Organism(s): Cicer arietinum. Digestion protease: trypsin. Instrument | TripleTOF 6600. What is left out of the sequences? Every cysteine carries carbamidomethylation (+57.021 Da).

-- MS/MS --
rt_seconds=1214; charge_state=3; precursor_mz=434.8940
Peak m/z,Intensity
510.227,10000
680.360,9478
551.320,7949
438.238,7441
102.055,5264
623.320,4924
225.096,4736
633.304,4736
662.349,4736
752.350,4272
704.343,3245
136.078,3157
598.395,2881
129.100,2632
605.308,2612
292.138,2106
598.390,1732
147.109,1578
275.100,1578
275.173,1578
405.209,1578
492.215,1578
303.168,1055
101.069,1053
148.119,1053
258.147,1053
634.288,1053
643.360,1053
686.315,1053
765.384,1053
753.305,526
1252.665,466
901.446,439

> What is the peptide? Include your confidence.
SHPSTLEIYQK
Confidence: 99%
Also possible: none in contention

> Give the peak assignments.
| m/z | ion |
|---|---|
| 275.173 | y2+ |
| 438.238 | y3+ |
| 551.320 | y4+ |
| 680.360 | y5+ |
| 225.096 | b2+ |
| 510.227 | b5+ |
| 623.320 | b6+ |
| 752.350 | b7+ |
| 258.147 | y2-NH3+ |
| 662.349 | y5-H2O+ |
| 492.215 | b5-H2O+ |
| 605.308 | b6-H2O+ |
| 102.055 | imm. E |
| 136.078 | imm. Y |

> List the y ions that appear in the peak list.
y2, y3, y4 and y5.